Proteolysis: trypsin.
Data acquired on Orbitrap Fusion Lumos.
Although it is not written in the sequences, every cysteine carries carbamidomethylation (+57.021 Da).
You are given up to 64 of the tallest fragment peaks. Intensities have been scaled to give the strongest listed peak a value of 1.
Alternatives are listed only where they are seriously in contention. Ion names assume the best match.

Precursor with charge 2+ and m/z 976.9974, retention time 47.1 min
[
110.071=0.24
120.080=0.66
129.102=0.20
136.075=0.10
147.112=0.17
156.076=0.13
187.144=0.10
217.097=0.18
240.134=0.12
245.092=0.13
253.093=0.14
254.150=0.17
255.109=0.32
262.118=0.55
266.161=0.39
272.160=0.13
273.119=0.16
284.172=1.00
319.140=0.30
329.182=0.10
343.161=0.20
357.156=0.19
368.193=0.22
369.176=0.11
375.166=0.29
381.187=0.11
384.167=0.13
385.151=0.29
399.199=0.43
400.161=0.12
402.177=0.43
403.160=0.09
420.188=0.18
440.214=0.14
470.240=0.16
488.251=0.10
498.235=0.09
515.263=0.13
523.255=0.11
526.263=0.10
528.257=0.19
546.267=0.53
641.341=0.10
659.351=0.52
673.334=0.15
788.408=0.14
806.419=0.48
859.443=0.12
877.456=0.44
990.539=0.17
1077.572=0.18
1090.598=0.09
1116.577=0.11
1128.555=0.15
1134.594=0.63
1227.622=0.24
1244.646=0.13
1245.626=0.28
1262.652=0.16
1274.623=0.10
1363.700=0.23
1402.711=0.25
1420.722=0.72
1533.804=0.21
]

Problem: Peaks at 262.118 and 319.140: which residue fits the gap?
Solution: The observed gap, 57.022, agrees with the residue mass of glycine (G), 57.021.

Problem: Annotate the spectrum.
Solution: 147.112 [y1 +K], 284.172 [y2 +H], 399.199 [y3 +D], 546.267 [y4 +F], 659.351 [y5 +L], 806.419 [y6 +F], 877.456 [y7 +A], 990.539 [y8 +L], 1077.572 [y9 +S], 1134.594 [y10 +G], 1262.652 [y11 +Q], 1363.700 [y12 +T], 1420.722 [y13 +G], 1533.804 [y14 +L], 262.118 [b2 +FN], 319.140 [b3 +G], 420.188 [b4 +T], 129.102 [y1-H2O], 266.161 [y2-H2O], 381.187 [y3-H2O], 528.257 [y4-H2O], 641.341 [y5-H2O], 788.408 [y6-H2O], 859.443 [y7-H2O], 1116.577 [y10-H2O], 1244.646 [y11-H2O], 1245.626 [y11-NH3], 1402.711 [y13-H2O], 245.092 [b2-NH3], 402.177 [b4-H2O], 403.160 [b4-NH3], 515.263 [b5-H2O], 673.334 [b7-H2O], 253.093 [int. DH], 254.150 [int. GTL-H2O], 255.109 [int. NGT-H2O], 272.160 [int. GTL], 273.119 [int. NGT], 329.182 [int. GTLG], 400.161 [int. FDH], 523.255 [int. FLFD], 110.071 [immonium H], 120.080 [immonium F]

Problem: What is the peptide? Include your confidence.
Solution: FNGTLGTQGSLAFLFDHK
Match confidence: confident

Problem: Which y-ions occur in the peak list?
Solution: y1, y2, y3, y4, y5, y6, y7, y8, y9, y10, y11, y12, y13 and y14.